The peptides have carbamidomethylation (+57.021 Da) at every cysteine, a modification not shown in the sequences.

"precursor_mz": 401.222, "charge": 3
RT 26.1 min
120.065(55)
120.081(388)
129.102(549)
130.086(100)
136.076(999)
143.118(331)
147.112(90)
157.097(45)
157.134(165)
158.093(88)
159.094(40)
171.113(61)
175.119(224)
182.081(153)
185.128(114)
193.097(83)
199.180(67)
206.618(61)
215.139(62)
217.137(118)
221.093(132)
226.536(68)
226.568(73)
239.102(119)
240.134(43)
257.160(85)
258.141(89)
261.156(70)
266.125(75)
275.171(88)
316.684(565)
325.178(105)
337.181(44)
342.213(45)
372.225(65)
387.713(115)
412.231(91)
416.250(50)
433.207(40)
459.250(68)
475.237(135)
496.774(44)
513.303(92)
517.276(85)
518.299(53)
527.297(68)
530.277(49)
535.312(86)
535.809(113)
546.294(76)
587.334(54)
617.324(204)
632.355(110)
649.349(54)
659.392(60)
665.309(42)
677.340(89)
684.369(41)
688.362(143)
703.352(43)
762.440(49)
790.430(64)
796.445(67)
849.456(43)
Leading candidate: MIREFLHQK
Match confidence: confident, 99%
Molecular formula: C54H88N16O13S
Matched intensity: 27%
Observed mass: 1200.644 Da
Order taken from the database: I2-E4
Matched peaks: 147.112 = y1 +K; 275.171 = y2 +Q; 412.231 = y3 +H; 206.618 = y3^2+; 535.809 = y8^2+; 530.277 = b4; 677.340 = b5 +F; 790.430 = b6 +L; 129.102 = y1-18; 130.086 = y1-17; 257.160 = y2-18; 258.141 = y2-17; 527.297 = y8-17^2+; 217.137 = a2; 649.349 = a5; 120.081 = immonium F

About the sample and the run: The sample derives from Fervidobacterium pennivorans DSM 9078. Sample details: strain: DSM 9078; genome: CP003260. Enzyme used for proteolysis: trypsin. Acquisition instrument: Orbitrap Exploris 480.